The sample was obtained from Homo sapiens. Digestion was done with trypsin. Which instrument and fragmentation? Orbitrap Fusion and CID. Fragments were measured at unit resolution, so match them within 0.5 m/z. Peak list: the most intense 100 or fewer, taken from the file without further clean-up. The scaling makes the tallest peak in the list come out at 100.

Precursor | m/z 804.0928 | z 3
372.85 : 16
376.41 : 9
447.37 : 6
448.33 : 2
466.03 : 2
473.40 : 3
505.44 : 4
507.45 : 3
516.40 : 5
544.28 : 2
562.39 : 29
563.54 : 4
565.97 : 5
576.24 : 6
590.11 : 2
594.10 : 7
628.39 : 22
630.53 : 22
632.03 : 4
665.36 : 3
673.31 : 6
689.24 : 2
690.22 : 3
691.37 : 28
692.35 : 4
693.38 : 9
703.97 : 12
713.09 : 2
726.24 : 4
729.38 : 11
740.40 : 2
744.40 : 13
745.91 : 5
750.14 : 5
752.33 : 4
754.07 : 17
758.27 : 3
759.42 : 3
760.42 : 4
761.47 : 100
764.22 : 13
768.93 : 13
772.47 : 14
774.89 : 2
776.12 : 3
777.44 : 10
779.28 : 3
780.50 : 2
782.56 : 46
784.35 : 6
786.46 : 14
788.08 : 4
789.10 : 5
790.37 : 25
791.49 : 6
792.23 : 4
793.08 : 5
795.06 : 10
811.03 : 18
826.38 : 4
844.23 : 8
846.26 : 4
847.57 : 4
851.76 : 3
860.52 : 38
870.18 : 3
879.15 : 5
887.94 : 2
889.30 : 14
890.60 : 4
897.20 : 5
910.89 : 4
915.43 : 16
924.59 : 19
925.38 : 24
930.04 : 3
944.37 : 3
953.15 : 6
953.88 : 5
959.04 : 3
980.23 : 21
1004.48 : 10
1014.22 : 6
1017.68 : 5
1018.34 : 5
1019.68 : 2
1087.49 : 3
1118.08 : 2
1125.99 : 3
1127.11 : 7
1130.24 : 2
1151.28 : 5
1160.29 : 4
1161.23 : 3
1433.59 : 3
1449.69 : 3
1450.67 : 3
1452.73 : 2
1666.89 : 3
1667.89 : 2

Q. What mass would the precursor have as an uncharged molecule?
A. 2409.257 Da, from (m/z − 1.00728) × 3.

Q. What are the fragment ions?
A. 372.85 b(5) 2+, 376.41 y(1), 473.40 b(2), 562.39 y(3), 563.54 y(3) isotope, 565.97 b(9) 2+, 630.53 b(10) 2+, 673.31 y(4)-H2O, 691.37 y(4), 692.35 y(4) isotope, 703.97 b(11) 2+, 744.40 b(5), 761.47 b(12) 2+, 772.47 y(5)-H2O, 784.35 b(6)-NH3, 790.37 y(5), 791.49 y(5) isotope, 811.03 b(13) 2+, 860.52 b(14) 2+, 925.38 b(15) 2+, 1004.48 y(7), 1666.89 y(13), 1667.89 y(13) isotope

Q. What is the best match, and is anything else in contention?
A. (+229.16)-RSVGDGETVEFDVVEGEK(+229.16) - 90%

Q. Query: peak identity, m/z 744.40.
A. The ion b(5) gives the peak at m/z 744.40; it corresponds to the first 5 residues (RSVGD), charge 1+.

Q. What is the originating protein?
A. Y-box-binding protein 1 (YBX1, P67809), residues 101 to 118; the same sequence is also encoded elsewhere (other genes: 2).

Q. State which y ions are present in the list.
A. y1, y3, y4, y5, y7 and y13.